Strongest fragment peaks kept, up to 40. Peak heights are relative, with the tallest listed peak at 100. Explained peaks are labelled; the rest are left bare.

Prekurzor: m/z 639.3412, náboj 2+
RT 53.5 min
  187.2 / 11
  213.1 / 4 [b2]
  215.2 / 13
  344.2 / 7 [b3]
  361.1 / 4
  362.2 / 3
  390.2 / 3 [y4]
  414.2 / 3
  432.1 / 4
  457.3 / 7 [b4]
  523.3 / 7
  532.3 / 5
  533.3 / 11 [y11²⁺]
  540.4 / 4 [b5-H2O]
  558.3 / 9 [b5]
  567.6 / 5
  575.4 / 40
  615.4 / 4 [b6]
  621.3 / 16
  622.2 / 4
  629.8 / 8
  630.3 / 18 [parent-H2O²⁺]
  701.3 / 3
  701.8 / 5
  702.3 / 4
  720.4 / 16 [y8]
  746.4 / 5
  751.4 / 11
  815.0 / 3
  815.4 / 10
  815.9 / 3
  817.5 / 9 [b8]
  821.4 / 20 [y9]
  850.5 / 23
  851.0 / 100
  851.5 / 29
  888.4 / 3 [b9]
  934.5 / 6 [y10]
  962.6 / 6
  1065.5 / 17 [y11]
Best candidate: VIMITGDSAATAK, 99%
Calculated monoisotopic mass: 1276.6697 Da | Mass error: -1.4 ppm | Explained intensity: 30% | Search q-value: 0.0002 | Observed mass: 1276.668 Da

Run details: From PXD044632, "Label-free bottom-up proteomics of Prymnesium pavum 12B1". In terms of species, the sample is from Prymnesium parvum. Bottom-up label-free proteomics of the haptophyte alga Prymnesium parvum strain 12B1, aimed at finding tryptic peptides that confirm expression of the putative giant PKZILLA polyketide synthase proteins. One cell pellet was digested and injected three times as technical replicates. Sample conditions: strain: 12B1; material: lyophilized cell pellet; extract: tryptic peptides (urea/SDS lysate). Peptides were produced with trypsin as the protease. Spectra were acquired by CID fragmentation; the instrument was Orbitrap Fusion. Fragments were measured at unit resolution, so match them within 0.5 m/z.